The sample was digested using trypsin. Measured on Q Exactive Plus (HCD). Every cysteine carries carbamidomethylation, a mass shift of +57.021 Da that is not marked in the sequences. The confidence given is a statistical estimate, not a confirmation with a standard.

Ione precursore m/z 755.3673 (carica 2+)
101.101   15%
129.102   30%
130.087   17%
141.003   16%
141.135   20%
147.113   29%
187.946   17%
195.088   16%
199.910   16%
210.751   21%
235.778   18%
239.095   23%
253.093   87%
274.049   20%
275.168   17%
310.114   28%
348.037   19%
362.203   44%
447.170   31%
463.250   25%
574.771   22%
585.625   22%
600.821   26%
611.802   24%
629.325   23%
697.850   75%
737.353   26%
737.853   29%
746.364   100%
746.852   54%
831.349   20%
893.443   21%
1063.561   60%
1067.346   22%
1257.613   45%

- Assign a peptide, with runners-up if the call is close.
  - DHGHGIDTTLTSQK (0.99)

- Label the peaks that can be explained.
  y1-H2O = 129.102, y1-NH3 = 130.087, y1 = 147.113, int HG = 195.088, b2 = 253.093, y2 = 275.168, b3 = 310.114, y3 = 362.203, b4 = 447.170, y4 = 463.250, b11++ = 574.771, y11++ = 600.821, y12++ = 629.325, y13++ = 697.850, precursor-H2O++ = 746.364, precursor-NH3++ = 746.852, y10 = 1063.561

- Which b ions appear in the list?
  b2, b3, b4 and b11.

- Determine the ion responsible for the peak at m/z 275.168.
  The signal at m/z 275.168 corresponds to y2, namely the last 2 residues (QK), charge 1+.

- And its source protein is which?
  starch synthase (AXG93_3384s1460, A0A176WH60), residues 430 to 443.

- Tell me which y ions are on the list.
  y1, y2, y3, y4, y10, y11, y12 and y13.